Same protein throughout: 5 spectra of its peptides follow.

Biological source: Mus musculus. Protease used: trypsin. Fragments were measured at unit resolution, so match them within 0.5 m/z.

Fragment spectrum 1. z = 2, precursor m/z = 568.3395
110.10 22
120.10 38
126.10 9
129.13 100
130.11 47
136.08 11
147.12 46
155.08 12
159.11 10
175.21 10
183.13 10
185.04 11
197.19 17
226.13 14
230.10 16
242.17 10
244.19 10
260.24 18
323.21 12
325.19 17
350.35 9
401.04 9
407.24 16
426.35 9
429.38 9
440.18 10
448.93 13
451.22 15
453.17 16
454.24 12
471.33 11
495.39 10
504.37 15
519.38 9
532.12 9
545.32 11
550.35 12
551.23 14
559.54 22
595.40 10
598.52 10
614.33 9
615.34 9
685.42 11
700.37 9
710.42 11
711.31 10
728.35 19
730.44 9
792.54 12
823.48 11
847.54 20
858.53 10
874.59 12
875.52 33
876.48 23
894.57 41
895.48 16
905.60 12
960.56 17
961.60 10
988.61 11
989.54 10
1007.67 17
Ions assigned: y1 147.12, y2 260.24, y3 407.24, y5 595.40, y6 710.42, y7 823.48, y8 894.57, y9 1007.67, y9++ 504.37, b2 242.17, b4 426.35, y1-H2O 129.13, b8-H2O 858.53, precursor-H2O++ 559.54, imm(F) 120.10, y8 isotope 895.48
Peptide: KLALDTSFLK
ID confidence: very high

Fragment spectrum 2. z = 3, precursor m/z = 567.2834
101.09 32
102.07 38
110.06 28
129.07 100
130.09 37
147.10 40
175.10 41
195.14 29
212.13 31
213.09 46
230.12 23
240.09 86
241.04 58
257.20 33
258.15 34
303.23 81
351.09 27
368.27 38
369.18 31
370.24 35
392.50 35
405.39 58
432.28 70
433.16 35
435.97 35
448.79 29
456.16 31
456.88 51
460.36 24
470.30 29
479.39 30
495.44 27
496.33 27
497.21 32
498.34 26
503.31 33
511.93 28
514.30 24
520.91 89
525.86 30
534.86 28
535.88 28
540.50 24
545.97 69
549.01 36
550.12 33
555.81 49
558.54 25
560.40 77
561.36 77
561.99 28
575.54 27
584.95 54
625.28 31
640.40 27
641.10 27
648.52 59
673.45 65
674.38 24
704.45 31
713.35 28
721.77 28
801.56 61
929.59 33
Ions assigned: y1 175.10, y2 303.23, y3 432.28, y4 560.40, y5 673.45, y6 801.56, y7 929.59, y11++ 721.77, b2 258.15, b8++ 514.30, b4-H2O 497.21, b5-H2O 625.28, a1 101.09, a2 230.12, precursor-H2O+++ 561.36, y5 isotope 674.38
Peptide: QEEQQQQQLKEQR
ID confidence: very high

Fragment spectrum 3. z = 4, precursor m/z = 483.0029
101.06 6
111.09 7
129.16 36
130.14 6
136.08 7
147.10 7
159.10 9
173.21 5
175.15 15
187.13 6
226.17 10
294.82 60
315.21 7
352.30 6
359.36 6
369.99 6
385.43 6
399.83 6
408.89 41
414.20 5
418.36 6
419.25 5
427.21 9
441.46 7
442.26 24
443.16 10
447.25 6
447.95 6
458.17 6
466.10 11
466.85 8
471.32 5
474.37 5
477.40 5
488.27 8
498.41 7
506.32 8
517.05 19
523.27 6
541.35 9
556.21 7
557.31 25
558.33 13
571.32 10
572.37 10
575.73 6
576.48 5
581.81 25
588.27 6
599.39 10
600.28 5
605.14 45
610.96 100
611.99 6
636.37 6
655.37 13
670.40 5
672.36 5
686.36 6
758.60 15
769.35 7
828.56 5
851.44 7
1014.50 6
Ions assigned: y1 175.15, y5 588.27, y5++ 294.82, y7++ 408.89, y9++ 517.05, y14++ 758.60, y16+++ 581.81, y17+++ 610.96, b2 187.13, b4 414.20, b7 655.37, b8 769.35, b11++ 557.31, y3-NH3 427.21, y5-NH3 571.32, y6-NH3 686.36, a2 159.10
Peptide: VSARPSGNQTDLDGSLRR
ID confidence: very high

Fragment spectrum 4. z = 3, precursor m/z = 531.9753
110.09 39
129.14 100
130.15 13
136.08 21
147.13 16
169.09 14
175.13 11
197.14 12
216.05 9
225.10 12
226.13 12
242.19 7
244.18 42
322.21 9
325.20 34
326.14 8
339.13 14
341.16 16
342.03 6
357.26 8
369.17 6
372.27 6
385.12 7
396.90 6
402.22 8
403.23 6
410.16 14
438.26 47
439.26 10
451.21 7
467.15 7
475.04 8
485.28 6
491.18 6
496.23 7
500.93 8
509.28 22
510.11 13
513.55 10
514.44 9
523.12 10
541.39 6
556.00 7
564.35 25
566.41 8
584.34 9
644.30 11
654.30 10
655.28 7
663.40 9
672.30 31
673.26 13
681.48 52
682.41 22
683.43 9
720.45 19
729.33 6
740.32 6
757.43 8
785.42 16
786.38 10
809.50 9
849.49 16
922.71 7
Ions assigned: y1 147.13, y2 244.18, y3 357.26, y4 485.28, y5 584.34, y6 681.48, y7 809.50, y8 922.71, b2 225.10, b3 339.13, b4 438.26, b5 509.28, b6 672.30, b7 785.42, y1-H2O 129.14, y2-H2O 226.13, y5-H2O 566.41, y6-H2O 663.40, b3-NH3 322.21, b5-H2O 491.18, b6-H2O 654.30, a2 197.14, a6 644.30, imm(H) 110.09, imm(Y) 136.08, b4 isotope 439.26, b6 isotope 673.26, y6 isotope 682.41, b7 isotope 786.38
Peptide: HSNVAYLKPVQLPK
ID confidence: very high

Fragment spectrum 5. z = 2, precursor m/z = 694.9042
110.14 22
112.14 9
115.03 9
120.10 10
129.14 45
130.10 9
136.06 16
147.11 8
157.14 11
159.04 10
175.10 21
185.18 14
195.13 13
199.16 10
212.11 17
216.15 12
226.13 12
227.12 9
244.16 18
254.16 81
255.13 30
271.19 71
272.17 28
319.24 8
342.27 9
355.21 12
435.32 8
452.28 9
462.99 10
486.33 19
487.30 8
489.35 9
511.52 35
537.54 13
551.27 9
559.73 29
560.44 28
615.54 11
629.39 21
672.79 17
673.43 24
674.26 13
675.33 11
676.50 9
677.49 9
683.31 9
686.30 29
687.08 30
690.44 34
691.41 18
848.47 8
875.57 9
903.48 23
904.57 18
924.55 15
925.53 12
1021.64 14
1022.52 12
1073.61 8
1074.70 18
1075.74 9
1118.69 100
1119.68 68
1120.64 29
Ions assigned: y1 175.10, y2 272.17, y4 486.33, y8 924.55, y8++ 462.99, y9 1021.64, y9++ 511.52, y10 1118.69, b2 271.19, b8 903.48, y1-H2O 157.14, y3-H2O 355.21, y2-H2O or b2-NH3 254.16, y4 isotope 487.30, y9 isotope 1022.52, y10 isotope 1119.68
Peptide: NRPPPLVEITPR
ID confidence: very high

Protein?
Leiomodin-3 (Lmod3, E9QA62).

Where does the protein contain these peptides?
KLALDTSFLK (231-240), VSARPSGNQTDLDGSLRR (241-258), QEEQQQQQLKEQR (413-425), NRPPPLVEITPR (535-546), HSNVAYLKPVQLPK (555-568).

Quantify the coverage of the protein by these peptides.
The protein has 571 residues and they cover 67 of them (12%).